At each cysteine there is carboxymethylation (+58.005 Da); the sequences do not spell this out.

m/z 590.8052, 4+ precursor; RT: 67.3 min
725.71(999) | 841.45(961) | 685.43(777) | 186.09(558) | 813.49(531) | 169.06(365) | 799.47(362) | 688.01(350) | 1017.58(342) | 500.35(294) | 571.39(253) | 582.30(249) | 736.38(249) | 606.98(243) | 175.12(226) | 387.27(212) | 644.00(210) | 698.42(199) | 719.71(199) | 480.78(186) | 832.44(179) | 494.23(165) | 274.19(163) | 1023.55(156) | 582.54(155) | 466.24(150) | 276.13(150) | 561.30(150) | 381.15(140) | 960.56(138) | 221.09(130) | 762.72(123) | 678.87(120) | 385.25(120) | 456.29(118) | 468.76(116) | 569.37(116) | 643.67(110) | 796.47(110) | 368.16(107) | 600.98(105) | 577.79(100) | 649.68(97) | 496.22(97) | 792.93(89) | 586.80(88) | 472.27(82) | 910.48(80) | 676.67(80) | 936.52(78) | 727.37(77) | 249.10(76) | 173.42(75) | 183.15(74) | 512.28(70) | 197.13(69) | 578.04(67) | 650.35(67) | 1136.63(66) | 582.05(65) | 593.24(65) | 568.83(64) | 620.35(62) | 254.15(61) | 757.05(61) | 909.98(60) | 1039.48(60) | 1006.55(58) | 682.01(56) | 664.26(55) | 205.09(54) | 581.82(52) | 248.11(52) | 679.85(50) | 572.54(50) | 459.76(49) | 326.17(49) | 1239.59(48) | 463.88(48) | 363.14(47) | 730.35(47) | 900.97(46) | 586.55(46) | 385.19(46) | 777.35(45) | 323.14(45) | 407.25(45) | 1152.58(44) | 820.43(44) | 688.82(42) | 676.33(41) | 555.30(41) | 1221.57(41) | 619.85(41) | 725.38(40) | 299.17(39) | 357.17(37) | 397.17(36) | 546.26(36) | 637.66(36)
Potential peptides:
1. GQLDQHPIDGYLSHTELAPLR [0.99]
Modifications: none
Calculated monoisotopic mass: 2359.1921 Da
Explained intensity: 51%
Organism: Homo sapiens
Peptide ends: one end was not made by the enzyme
Residues whose order the peaks leave open: G1-Q2, P19-L20
Matched peaks: 169.06 is b2-NH3, 175.12 is y1, 186.09 is b2, 221.09 is internal GY, 299.17 is b3, 326.17 is internal PID, 381.15 is internal DQH, 385.25 is y3, 397.17 is b4-NH3, 456.29 is y4, 459.76 is y8-H2O 2+, 468.76 is y8 2+, 494.23 is b9-NH3 2+, 512.28 is y9 2+, 561.30 is y15 3+, 568.83 is y10 2+, 569.37 is y5, 586.55 is p-NH3 4+, 586.80 is p-NH3 4+ 13C, 606.98 is y16 3+, 649.68 is y17 3+, 650.35 is y11 2+, 678.87 is y12 2+, 688.01 is y18 3+, 698.42 is y6, 725.71 is y19 3+, 727.37 is y13-H2O 2+, 736.38 is y13 2+, 792.93 is y14 2+, 799.47 is y7, 832.44 is y15-H2O 2+, 841.45 is y15 2+, 900.97 is y16-H2O 2+, 909.98 is y16 2+, 910.48 is y16 2+ 13C, 936.52 is y8, 1023.55 is y9, 1136.63 is y10

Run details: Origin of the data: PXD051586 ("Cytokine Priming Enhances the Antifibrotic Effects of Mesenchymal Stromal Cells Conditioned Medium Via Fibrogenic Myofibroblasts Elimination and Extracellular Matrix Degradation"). This sample is of Homo sapiens origin. Sample details: strain: adipose-derived mesenchymal stromal cells; material: conditioned medium; treatment: none (resting); extract: proteins retained on 3 kDa filter. The proteins were cleaved with trypsin. Measurements were performed with Orbitrap Fusion as the instrument.